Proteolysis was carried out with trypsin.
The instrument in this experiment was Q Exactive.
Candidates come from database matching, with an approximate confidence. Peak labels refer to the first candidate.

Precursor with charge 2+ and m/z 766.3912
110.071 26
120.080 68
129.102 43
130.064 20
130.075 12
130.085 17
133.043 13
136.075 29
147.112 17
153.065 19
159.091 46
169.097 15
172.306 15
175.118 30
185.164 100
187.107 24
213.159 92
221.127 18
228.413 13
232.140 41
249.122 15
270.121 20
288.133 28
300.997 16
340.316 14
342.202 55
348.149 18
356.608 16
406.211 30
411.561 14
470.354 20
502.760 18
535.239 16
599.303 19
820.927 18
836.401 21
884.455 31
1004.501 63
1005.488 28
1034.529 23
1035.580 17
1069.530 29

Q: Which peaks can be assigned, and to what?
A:
- 147.112: y1 +K
- 406.211: y3 +MQ
- 1004.501: y9
- 502.760: y9²⁺
- 213.159: b2 +LV
- 342.202: b3 +E
- 884.455: b8
- 129.102: y1-H2O
- 130.085: y1-NH3
- 185.164: a2
- 599.303: int PASTLE
- 159.091: Imm-W

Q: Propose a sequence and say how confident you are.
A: LVEWPASTLEMQK (prob. 0.99)

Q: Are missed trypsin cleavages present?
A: No, none.

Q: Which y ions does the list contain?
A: y1, y3 and y9.

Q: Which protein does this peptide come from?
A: Leucine--tRNA ligase (leuS, A0A0K2GJ43), residues 209 to 221.

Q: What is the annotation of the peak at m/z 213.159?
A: The peak at m/z 213.159 is assigned to b2, which represents the first 2 residues (LV), charge 1+.